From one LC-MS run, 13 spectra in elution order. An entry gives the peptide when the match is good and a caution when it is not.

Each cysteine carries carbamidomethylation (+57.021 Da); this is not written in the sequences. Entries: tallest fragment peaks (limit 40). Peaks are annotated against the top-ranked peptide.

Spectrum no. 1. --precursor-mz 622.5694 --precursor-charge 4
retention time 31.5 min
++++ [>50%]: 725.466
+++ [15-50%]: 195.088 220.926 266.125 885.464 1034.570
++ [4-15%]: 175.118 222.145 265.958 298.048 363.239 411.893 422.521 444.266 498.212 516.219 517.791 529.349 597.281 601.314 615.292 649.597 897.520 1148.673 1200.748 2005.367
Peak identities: 175.118 -> y1; 529.349 -> y4; 725.466 -> y6; 363.239 -> y6^2+; 897.520 -> y8; 1034.570 -> y9; 517.791 -> y9^2+; 885.464 -> y16^2+; 195.088 -> b2; 266.125 -> b3; 516.219 -> b5; 615.292 -> b6; 498.212 -> b5-18; 597.281 -> b6-18
Possible identities: {"GHAYSVTGAEEVHLHGDPVQLIR as its M+2 isotope": "probable, 90%"}
Protein: Calpain-2 catalytic subunit isoform X1 (LOC106578801, A0ABM3DHF7)
Taxon: Salmo salar
Order not shown by the fragments: G1-H2, Y4-S5, G8-L14, G16-D17, P18-V19, Q20-I22

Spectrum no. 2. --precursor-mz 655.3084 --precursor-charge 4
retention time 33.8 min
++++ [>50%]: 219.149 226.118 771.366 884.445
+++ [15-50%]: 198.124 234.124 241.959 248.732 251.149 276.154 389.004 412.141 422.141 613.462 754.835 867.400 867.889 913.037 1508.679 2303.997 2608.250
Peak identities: 276.154 -> y2; 1508.679 -> y12; 754.835 -> y12^2+; 867.400 -> y14^2+; 771.366 -> b6; 884.445 -> b7; 219.149 -> a2; 198.124 -> int(PQ-28); 226.118 -> int(PQ); 251.149 -> int(IH); 412.141 -> int(HCN)
Possible identities: {"FVIHCNIPQWGSEKCEDQLEK as its M+1 isotope": "possible, 55%", "something else": "possible, 45%"}

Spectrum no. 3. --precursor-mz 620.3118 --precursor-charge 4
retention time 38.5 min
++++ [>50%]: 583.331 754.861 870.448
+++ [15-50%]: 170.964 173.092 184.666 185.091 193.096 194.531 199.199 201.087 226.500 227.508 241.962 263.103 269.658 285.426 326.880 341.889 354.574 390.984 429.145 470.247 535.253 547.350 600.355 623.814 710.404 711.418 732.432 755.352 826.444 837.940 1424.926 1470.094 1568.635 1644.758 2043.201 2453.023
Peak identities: 547.350 -> y5; 710.404 -> y6; 870.448 -> y7; 470.247 -> b5; 583.331 -> b6; 711.418 -> b7; 826.444 -> b8; 623.814 -> b12^2+; 754.861 -> b14^2+
Possible identities: {"RGGQALKDAGYEFDVCYTSVLK as its M+1 isotope": "probable, 90%"}
Order not shown by the fragments: R1-A5, A9-E12, F13-D14, T18-K22

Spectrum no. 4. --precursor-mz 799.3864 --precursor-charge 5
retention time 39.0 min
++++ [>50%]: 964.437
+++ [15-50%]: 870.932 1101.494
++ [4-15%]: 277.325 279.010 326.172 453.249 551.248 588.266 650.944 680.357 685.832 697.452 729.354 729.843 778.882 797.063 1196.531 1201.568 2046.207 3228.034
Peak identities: 964.437 -> y8; 1101.494 -> y9; 551.248 -> y9^2+; 685.832 -> y12^2+; 729.354 -> y13^2+; 778.882 -> y14^2+; 870.932 -> y16^2+; 797.063 -> y22^3+; 453.249 -> b5-18; 326.172 -> int(PVE)
Possible identities: {"AQATVVDPVEFGNSWKVSSSCPSVSAVVHPCASNPYR as its M+3 isotope": "possible, 60%", "something else": "possible, 40%"}

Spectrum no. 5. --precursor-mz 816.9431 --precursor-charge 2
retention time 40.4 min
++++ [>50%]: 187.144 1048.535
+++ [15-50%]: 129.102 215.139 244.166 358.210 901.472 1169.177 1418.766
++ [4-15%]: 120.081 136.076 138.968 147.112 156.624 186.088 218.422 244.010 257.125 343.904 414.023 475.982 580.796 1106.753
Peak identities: 147.112 -> y1; 244.166 -> y2; 358.210 -> y3; 901.472 -> y8; 1048.535 -> y9; 215.139 -> b2; 129.102 -> y1-18; 187.144 -> a2; 186.088 -> int(GQ); 257.125 -> int(GQA); 120.081 -> immonium F
Possible identities: {"TIGQALFSTNLQNPK as its M+1 isotope": "probable, 90%"}
Protein: Heme-binding protein 2 (hebp2, A0A1S3S9X7)
Taxon: Salmo salar
Order not shown by the fragments: T1-I2, G3-L6, S8-Q12

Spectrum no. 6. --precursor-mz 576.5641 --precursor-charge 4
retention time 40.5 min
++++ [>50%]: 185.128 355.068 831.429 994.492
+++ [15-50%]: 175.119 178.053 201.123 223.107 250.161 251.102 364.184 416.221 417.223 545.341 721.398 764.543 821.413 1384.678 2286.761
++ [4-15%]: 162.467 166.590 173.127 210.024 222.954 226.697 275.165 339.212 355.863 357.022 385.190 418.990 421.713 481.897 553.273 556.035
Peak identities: 175.119 -> y1; 545.341 -> y4; 831.429 -> y7; 416.221 -> y7^2+; 994.492 -> y8; 1384.678 -> y11; 185.128 -> b2; 173.127 -> int(LS-28); 201.123 -> int(LS); 223.107 -> int(SY-28); 251.102 -> int(SY); 364.184 -> int(LSY)
Possible identities: {"AILSYIAGKYNLYGNDLKER as its M+2 isotope": "probable, 85%", "something else": "unlikely, 15%"}
Protein: Glutathione S-transferase (LOC106612563, A0A1S3SY85)
Taxon: Salmo salar
Order not shown by the fragments: A1-I2, L3-K9, Y10-L12, G14-D16, L17-E19

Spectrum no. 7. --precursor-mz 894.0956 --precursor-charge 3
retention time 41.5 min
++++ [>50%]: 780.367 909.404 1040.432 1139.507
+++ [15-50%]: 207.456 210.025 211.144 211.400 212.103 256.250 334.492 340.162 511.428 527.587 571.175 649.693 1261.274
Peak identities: 780.367 -> y8; 909.404 -> y9; 1040.432 -> y10; 1139.507 -> y11; 211.144 -> int(PL); 212.103 -> int(PN); 340.162 -> int(PNQ)
Possible identities: {"TKEMIDSSPNQPLVVMEMESGASAK as its M+1 isotope": "possible, 60%", "something else": "possible, 40%"}

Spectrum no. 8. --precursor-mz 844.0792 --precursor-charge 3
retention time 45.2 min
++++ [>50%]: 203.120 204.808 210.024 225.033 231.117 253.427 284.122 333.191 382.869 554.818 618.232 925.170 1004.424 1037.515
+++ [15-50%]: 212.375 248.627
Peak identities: 333.191 -> y2; 1037.515 -> y8; 231.117 -> b2; 203.120 -> a2
Possible identities: {"VMLKDQGAEFDEKVITMEMWK as its M+2 isotope": "possible, 60%", "something else": "possible, 40%"}

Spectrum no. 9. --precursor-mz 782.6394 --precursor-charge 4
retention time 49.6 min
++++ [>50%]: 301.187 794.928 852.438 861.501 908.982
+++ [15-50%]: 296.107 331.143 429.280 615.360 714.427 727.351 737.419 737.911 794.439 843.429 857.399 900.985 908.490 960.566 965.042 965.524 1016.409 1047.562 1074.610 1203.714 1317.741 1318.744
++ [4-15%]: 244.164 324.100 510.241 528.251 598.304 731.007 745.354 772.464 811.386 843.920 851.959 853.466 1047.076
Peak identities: 244.164 -> y2; 301.187 -> y3; 429.280 -> y4; 615.360 -> y5; 714.427 -> y6; 861.501 -> y7; 960.566 -> y8; 1074.610 -> y9; 1317.741 -> y11; 737.419 -> y13^2+; 794.928 -> y14^2+; 852.438 -> y15^2+; 908.982 -> y16^2+; 965.524 -> y17^2+; 331.143 -> b3; 745.354 -> b7; 843.429 -> y15-18^2+; 843.920 -> y15-17^2+; 528.251 -> b5-17; 598.304 -> b6-18; 727.351 -> b7-18; 1016.409 -> b9-18; 296.107 -> int(CY-28); 324.100 -> int(CY); 1318.744 -> y11 isotope
Possible identities: {"QAMLTAEECYILDN[+0.9840]GVDKNVFVWKGPK as its M+1 isotope": "probable, 90%"}
Order not shown by the fragments: Q1-M3, L4-E7, E8-Y10, G15-V16, D17-K18, P26-K27

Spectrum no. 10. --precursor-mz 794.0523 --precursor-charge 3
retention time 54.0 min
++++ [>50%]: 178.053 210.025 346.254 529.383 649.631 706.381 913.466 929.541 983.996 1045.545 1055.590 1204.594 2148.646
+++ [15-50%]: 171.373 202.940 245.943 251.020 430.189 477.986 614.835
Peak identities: 529.383 -> y4; 929.541 -> y8; 1204.594 -> y10; 430.189 -> b4; 913.466 -> b9
Possible identities: {"DGKEAALIDMMCDGVEDLRLK as its M+1 isotope": "probable, 90%"}
Order not shown by the fragments: D1-E4, A5-D9, C12-D13, G14-D17, L18-K21

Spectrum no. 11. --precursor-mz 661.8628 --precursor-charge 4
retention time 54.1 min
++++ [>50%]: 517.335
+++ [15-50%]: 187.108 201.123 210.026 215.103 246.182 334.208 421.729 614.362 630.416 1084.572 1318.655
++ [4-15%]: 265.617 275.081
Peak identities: 246.182 -> y2; 517.335 -> y5; 630.416 -> y6; 1318.655 -> y12; 215.103 -> b2; 614.362 -> b6; 421.729 -> b8^2+; 1084.572 -> b10; 187.108 -> a2; 201.123 -> int(VT); 275.081 -> int(NC)
Possible identities: {"VDVTKAIDLELKGDIENCLTAVVK as its M+1 isotope": "probable, 90%"}
Order not shown by the fragments: V1-D2, V3-A6, I7-D8, L9-E10, L11-K12, G13-C18, T20-V22, V23-K24

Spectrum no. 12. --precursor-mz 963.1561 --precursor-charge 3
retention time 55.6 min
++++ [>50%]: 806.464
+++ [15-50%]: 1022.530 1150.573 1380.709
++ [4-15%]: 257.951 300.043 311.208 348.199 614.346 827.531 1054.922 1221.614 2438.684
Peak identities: 806.464 -> y7; 1022.530 -> y9; 1380.709 -> y13
Possible identities: {"TFDSFCPLGPALVTTSAVTDPHNLGIR as its M+1 isotope": "possible, 60%", "something else": "possible, 40%"}

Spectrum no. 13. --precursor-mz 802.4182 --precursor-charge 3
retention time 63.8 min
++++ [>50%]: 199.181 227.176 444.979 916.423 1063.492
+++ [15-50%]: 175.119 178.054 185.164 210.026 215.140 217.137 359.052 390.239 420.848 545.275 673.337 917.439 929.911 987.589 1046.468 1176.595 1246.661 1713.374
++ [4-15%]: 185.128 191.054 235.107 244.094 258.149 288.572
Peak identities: 175.119 -> y1; 545.275 -> y4; 673.337 -> y5; 916.423 -> y7; 1063.492 -> y8; 227.176 -> b2; 1046.468 -> y8-17; 199.181 -> a2; 185.128 -> int(AL); 215.140 -> int(LT); 244.094 -> int(NE); 390.239 -> int(ILY)
Possible identities: {"IILYVEDPLTALFNEQNQQR as its M+1 isotope": "probable, 90%"}
Protein: Tissue factor (f3a, A0A1S3NBI6)
Taxon: Salmo salar
Order not shown by the fragments: L3-L12, N14-E15, N17-Q19

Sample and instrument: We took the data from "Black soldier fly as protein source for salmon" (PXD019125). The biological material was derived from Salmo salar. The study tested how diets with graded levels of black soldier fly larvae meal or paste, replacing part of the protein of a fishmeal and plant protein control diet, affect gut health, immune response and the skin mucus proteome of pre-smolt Atlantic salmon. Seven diets (two controls, three larvae meal levels, two larvae paste levels) were fed to triplicate tanks for seven weeks, and skin mucus from three fish per diet was analysed by label-free proteomics. Experimental condition: material: skin mucus; time: 7 weeks of feeding. Peptides were produced with trypsin as the protease. Fragment spectra were generated by HCD and measured on Q Exactive.